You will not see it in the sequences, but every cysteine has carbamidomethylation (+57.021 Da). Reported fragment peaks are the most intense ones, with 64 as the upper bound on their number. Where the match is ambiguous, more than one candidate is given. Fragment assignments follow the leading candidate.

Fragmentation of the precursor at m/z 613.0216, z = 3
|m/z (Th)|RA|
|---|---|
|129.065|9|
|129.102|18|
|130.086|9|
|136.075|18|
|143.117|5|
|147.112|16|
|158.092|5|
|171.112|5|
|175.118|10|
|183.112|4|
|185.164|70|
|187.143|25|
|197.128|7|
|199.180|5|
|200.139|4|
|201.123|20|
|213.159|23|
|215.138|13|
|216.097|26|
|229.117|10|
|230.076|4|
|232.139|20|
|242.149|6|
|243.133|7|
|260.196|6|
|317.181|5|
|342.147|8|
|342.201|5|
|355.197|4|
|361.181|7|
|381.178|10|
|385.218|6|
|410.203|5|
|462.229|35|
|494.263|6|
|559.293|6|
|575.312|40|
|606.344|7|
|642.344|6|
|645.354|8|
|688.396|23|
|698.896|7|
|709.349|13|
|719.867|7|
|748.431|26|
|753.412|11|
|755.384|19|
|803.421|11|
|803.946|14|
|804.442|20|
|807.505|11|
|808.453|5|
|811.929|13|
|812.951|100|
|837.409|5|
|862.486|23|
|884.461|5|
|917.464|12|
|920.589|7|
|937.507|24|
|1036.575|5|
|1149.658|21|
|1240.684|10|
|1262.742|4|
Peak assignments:
175.118  y1 +R
232.139  y2 +G
361.181  y3 +E
462.229  y4 +T
575.312  y5 +L
688.396  y6 +L
803.421  y7 +D
917.464  y8 +N
1240.684  y11 +PLI
698.896  y12++ +R
748.431  y13++ +V
812.951  y14++ +E
862.486  y15++ +V
213.159  b2 +LV
342.201  b3 +E
807.505  b7
920.589  b8 +I
1149.658  b10 +ND
1262.742  b11 +L
158.092  y1-NH3
803.946  y14-H2O++
804.442  y14-NH3++
185.164  a2
201.123  VE-CO internal
229.117  VE internal
230.076  ND internal
385.218  EVR internal
Best candidate: LVEVRPLINDLLTEGR - 0.99
Modifications: none; Theoretical neutral mass: 1836.0469 Da; Mass error: -2.1 ppm; Neutral mass: 1836.043 Da; Residues whose order the peaks leave open: P6-L7
Likely co-fragmented peptide: TLQGLEIELQSQLSM[+15.9949]K (3+), giving y1 147.112, b2 215.138, y3 381.178, y4 494.263, b6 642.344, y6 709.349, y7 837.409

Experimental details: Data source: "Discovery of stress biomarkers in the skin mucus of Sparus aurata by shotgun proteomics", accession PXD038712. The sample material stems from Sparus aurata. Recorded for this sample: material: skin mucus; treatment: hypoxia. The peptides come from proteins digested with trypsin. For these measurements the instrument was Q Exactive.